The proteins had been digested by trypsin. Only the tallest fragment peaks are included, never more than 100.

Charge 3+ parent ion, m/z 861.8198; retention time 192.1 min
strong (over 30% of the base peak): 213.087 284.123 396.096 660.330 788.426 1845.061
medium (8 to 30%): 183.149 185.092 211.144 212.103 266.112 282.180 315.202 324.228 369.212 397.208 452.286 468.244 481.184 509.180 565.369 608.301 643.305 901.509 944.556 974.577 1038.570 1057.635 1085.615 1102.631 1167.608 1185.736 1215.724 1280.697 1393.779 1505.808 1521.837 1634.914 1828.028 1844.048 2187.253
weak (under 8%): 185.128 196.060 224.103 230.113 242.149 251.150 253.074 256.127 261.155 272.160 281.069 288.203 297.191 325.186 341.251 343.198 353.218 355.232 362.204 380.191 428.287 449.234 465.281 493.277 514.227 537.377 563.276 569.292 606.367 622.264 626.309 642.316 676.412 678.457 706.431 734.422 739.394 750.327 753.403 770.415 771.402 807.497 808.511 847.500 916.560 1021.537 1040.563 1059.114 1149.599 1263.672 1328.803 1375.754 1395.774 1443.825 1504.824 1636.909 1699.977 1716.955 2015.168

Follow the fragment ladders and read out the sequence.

Precursor m/z 861.8198 at 3+ works out to 2582.438 Da neutral mass.

y series, read from the C-terminus, beginning at water plus a proton (19.018):
y2 261.155: +242.137 = a gap consistent with E + L/I, or K + N
y3 362.204: +101.049 = T
y4 449.234: +87.030 = S
y5 563.276: +114.042 = N
y6 660.330: +97.054 = P
y7 788.426: +128.096 = K
y8 901.509: +113.083 = L/I
y9 1038.570: +137.061 = H
y10 1167.608: +129.038 = E
y11 1280.697: +113.089 = L/I
y12 1393.779: +113.082 = L/I
y13 1521.837: +128.058 = Q
y14 1634.914: +113.077 = L/I
y16 1845.061: +210.147 = a gap consistent with L/I + P
y18 2015.168: +170.107 = a gap consistent with A + V, or G + L/I
y20 2187.253: +172.085 = a gap consistent with A + T
Spacing between the final y ion and MH+: 396.19 = a stretch of undetermined residues

b ions read from the N-terminal end; the starting point is a proton (1.007):
b2 213.087: +212.080 = a gap consistent with D + P
b3 284.123: +71.036 = A
b4 397.208: +113.085 = L/I
b5 468.244: +71.036 = A
b6 569.292: +101.048 = T
b7 626.309: +57.017 = G
b8 739.394: +113.085 = L/I

From these steps alone: [212.080]ALATGL[210.147]LQLLEHLKPNST[242.137]. L = Leu or Ile.

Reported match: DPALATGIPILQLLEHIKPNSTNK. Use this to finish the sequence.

DP accounts for the 212.080 gap (calc. 212.080).
PI accounts for the 210.147 gap (calc. 210.137).
NK accounts for the 242.137 gap (calc. 242.138).
Its calculated mass is 2582.443 Da, and the precursor gives 2582.438.

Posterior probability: 0.99
Peaks accounted for: 183.149 int(IP-CO), 185.092 a2, 185.128 int(AL), 211.144 int(IP), 212.103 int(PN), 213.087 b2, 230.113 int(ATG), 242.149 int(LQ), 251.150 int(HI), 256.127 a3, 261.155 y2, 266.112 b3-H2O, 272.160 int(TGI), 282.180 int(PAL), 284.123 b3, 324.228 int(IPI), 343.198 int(LATG), 353.218 int(PALA), 355.232 int(ILQ), 362.204 y3, 369.212 a4, 380.191 int(LEH), 397.208 b4, 449.234 y4, 452.286 int(PILQ), 468.244 b5, 493.277 int(LLEH), 514.227 int(PNSTN), 563.276 y5, 565.369 int(PILQL), 569.292 b6, 608.301 b7-H2O, 626.309 b7, 642.316 y6-H2O, 643.305 y6-NH3, 660.330 y6, 678.457 int(PILQLL), 739.394 b8, 770.415 y7-H2O, 771.402 y7-NH3, 788.426 y7, 901.509 y8, 1021.537 y9-NH3, 1038.570 y9, 1059.114 b20-H2O^2+, 1085.615 y20-NH3^2+, 1102.631 b21-H2O^2+, 1149.599 y10-H2O, 1167.608 y10, 1263.672 y11-NH3, 1280.697 y11, 1375.754 y12-H2O, 1393.779 y12, 1504.824 y13-NH3, 1521.837 y13, 1634.914 y14, 1828.028 y16-NH3, 1845.061 y16, 2015.168 y18, 2187.253 y20